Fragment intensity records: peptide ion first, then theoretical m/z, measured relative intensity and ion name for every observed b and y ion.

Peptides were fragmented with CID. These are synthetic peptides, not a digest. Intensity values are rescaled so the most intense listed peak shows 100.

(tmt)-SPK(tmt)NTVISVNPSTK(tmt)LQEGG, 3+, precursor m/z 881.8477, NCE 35
317.202=3.0 = b1
386.260=2.0 = b3²⁺
443.282=4.0 = b4²⁺
493.805=20.0 = b5²⁺
503.246=2.0 = y5
543.340=32.0 = b6²⁺
573.322=10.0 = y9²⁺
599.882=43.0 = b7²⁺
630.343=4.0 = y10²⁺
643.398=45.0 = b8²⁺
679.878=5.0 = y11²⁺
692.932=22.0 = b9²⁺
723.393=5.0 = y12²⁺
749.953=100.0 = b10²⁺
771.513=2.0 = b3
779.936=3.0 = y13²⁺
798.480=6.0 = b11²⁺
829.470=4.0 = y14²⁺
841.996=4.0 = b12²⁺
860.504=10.0 = y6
885.556=2.0 = b4
892.520=1.0 = b13²⁺
961.552=11.0 = y7
986.604=2.0 = b5
1048.584=9.0 = y8
1071.148=9.0 = b14²⁺
1085.672=7.0 = b6
1127.691=19.0 = b15²⁺
1145.636=76.0 = y9
1164.170=13.0 = y18²⁺
1191.720=3.0 = b16²⁺
1198.756=9.0 = b7
1259.679=39.0 = y10
1285.788=4.0 = b8
1358.748=6.0 = y11
1384.856=6.0 = b9
1445.780=12.0 = y12
1498.899=9.0 = b10
1558.864=5.0 = y13

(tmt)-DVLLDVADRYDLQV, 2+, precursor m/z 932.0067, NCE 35
345.197=6.5 = b1
444.266=3.2 = b2
557.350=32.3 = b3
613.851=9.7 = b9²⁺
670.434=32.3 = b4
752.896=29.0 = b11²⁺
785.461=100.0 = b5
793.420=9.7 = y6
809.438=6.5 = b12²⁺
873.467=19.4 = b13²⁺
884.529=6.5 = b6
908.447=3.2 = y7
979.484=3.2 = y8
1070.593=6.5 = b8
1078.553=12.9 = y9

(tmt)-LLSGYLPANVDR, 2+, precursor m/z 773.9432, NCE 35
290.146=1.0 = y2
343.254=43.0 = b1
389.214=2.0 = y3
456.338=34.0 = b2
503.257=3.0 = y4
543.370=20.0 = b3
574.294=3.0 = y5
600.392=15.0 = b4
671.347=52.0 = y6
763.455=45.0 = b5
784.431=13.0 = y7
876.539=100.0 = b6
947.495=13.0 = y8
973.592=2.0 = b7
1004.516=39.0 = y9
1044.629=7.0 = b8
1091.548=79.0 = y10
1158.672=7.0 = b9
1204.632=75.0 = y11
1257.740=6.0 = b10
1372.767=55.0 = b11

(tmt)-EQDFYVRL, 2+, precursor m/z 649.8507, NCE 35
288.203=1.0 = y2
359.213=6.0 = b1
387.271=1.0 = y3
487.271=4.0 = b2
550.335=3.0 = y4
584.303=48.0 = b7²⁺
602.298=100.0 = b3
697.403=81.0 = y5
749.367=10.0 = b4
812.430=3.0 = y6
912.430=16.0 = b5
940.489=7.0 = y7
1011.498=11.0 = b6

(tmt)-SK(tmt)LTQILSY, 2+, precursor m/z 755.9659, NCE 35
269.113=1.0 = y2
444.800=3.0 = b4²⁺
495.281=6.0 = y4
508.829=43.0 = b5²⁺
565.371=82.0 = b6²⁺
621.913=100.0 = b7²⁺
623.340=2.0 = y5
665.429=78.0 = b8²⁺
674.460=14.0 = b2
724.388=3.0 = y6
787.544=3.0 = b3
888.592=2.0 = b4
1016.650=4.0 = b5
1129.734=4.0 = b6
1242.819=2.0 = b7

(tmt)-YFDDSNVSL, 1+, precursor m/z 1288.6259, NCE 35
393.234=4.0 = b1
540.302=8.0 = b2
655.329=47.0 = b3
770.356=78.0 = b4
857.388=12.0 = b5
971.431=73.0 = b6
1070.499=100.0 = b7
1157.531=41.0 = b8

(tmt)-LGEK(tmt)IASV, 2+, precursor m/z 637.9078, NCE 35
343.254=16.0 = b1
400.276=5.0 = b2
443.792=50.0 = b4²⁺
500.334=84.0 = b5²⁺
529.318=27.0 = b3
535.852=100.0 = b6²⁺
579.368=84.0 = b7²⁺
746.497=25.0 = y5
875.540=5.0 = y6
886.576=3.0 = b4
932.561=43.0 = y7
999.660=3.0 = b5
1070.697=2.0 = b6

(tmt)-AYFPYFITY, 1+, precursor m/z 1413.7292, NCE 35
464.271=17.0 = b2
611.339=57.0 = b3
708.392=5.0 = b4
803.397=8.0 = y6
871.455=32.0 = b5
950.466=7.0 = y7
1018.524=93.0 = b6
1113.529=2.0 = y8
1131.608=100.0 = b7
1232.655=49.0 = b8

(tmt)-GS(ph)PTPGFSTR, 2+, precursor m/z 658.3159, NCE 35
287.192=5.0 = b1
363.199=1.0 = y3
454.190=25.0 = b2
510.267=2.0 = y4
567.289=1.0 = y5
664.341=19.0 = y6
862.442=100.0 = y8
953.433=3.0 = b7

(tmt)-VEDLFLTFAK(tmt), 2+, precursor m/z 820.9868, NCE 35
329.239=10.0 = b1
376.276=41.0 = y1
447.313=10.0 = y2
458.281=10.0 = b2
573.308=100.0 = b3
594.381=22.0 = y3
686.392=18.0 = b4
695.429=31.0 = y4
833.461=27.0 = b5
946.545=19.0 = b6
955.581=17.0 = y6
1047.592=7.0 = b7
1068.666=55.0 = y7
1183.692=7.0 = y8
1194.661=11.0 = b8

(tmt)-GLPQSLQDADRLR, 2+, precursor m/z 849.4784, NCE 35
287.192=5.8 = b1
288.203=11.6 = y2
400.276=21.7 = b2
444.304=43.5 = y3
559.331=2.9 = y4
625.387=7.2 = b4
630.368=37.7 = y5
649.844=15.9 = y11²⁺
705.881=11.6 = b11²⁺
706.386=1.4 = y12²⁺
712.419=7.2 = b5
745.395=5.8 = y6
762.423=30.4 = b12²⁺
825.503=8.7 = b6
873.454=1.4 = y7
953.562=10.1 = b7
986.538=1.4 = y8
1068.589=100.0 = b8
1073.570=1.4 = y9
1139.626=2.9 = b9
1254.653=68.1 = b10
1298.681=8.7 = y11
1410.754=5.8 = b11
1411.765=1.4 = y12
1523.838=11.6 = b12

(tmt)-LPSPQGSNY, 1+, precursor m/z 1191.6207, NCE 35
343.254=4.0 = b1
440.307=2.0 = b2
527.339=15.0 = b3
568.236=1.0 = y5
665.289=70.0 = y6
752.450=15.0 = b5
809.472=7.0 = b6
849.374=100.0 = y8
896.504=16.0 = b7
1010.547=41.0 = b8

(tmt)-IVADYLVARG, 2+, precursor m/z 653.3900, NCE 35
232.140=1.0 = y2
303.178=1.0 = y3
343.254=23.0 = b1
402.246=2.0 = y4
442.323=14.0 = b2
482.267=1.0 = y9²⁺
513.360=8.0 = b3
515.330=4.0 = y5
615.874=66.0 = b9²⁺
628.387=100.0 = b4
678.393=97.0 = y6
791.450=18.0 = b5
793.420=9.0 = y7
864.457=17.0 = y8
904.534=21.0 = b6
963.526=41.0 = y9
1003.603=11.0 = b7
1074.640=4.0 = b8